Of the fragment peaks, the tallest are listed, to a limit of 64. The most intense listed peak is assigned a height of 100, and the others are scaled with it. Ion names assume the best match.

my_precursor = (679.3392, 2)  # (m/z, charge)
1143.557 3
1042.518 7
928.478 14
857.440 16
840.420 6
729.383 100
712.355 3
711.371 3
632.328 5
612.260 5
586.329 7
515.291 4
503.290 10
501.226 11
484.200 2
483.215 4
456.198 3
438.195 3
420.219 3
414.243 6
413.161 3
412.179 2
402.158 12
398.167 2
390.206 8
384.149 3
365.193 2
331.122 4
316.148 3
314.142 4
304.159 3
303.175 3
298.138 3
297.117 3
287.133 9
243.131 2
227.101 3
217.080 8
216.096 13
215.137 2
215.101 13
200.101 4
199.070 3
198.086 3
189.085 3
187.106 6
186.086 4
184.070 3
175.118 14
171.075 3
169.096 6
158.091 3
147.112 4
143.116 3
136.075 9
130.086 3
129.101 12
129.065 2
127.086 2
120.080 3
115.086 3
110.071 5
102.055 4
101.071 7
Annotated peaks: 175.118: y1 +R, 303.175: y2 +Q, 390.206: y3 +S, 503.290: y4 +L, 632.328: y5 +E, 729.383: y6 +P, 365.193: y6++, 857.440: y7 +Q, 928.478: y8 +A, 1042.518: y9 +N, 1143.557: y10 +T, 215.101: b2 +VD, 316.148: b3 +T, 501.226: b5 +NA, 158.091: y1-NH3, 711.371: y6-H2O, 712.355: y6-NH3, 840.420: y7-NH3, 420.219: y7-H2O++, 298.138: b3-H2O, 412.179: b4-H2O, 413.161: b4-NH3, 483.215: b5-H2O, 484.200: b5-NH3, 612.260: b6-NH3, 187.106: a2, 186.086: int(NA), 189.085: int(DT-CO), 198.086: int(TN-H2O), 199.070: int(DT-H2O), 200.101: int(AQ), 215.137: int(EL-CO), 216.096: int(TN), 217.080: int(DT), 227.101: int(PE), 243.131: int(EL), 287.133: int(TNA), 314.142: int(NAQ), 331.122: int(DTN), 402.158: int(DTNA), 101.071: Imm-Q, 102.055: Imm-E
Interpretation: VDTNAQPELSQR
How sure: 99%
Explained intensity: 79%
Cleavages seen: 10 of 11
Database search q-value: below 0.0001
Organism: Phaeodactylum tricornutum

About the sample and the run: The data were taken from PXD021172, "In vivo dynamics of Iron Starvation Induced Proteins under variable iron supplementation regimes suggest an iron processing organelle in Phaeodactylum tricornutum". Source organism: Phaeodactylum tricornutum. The sample: material: cells. Digestion protease: trypsin. The mass spectrometer was Q Exactive Plus.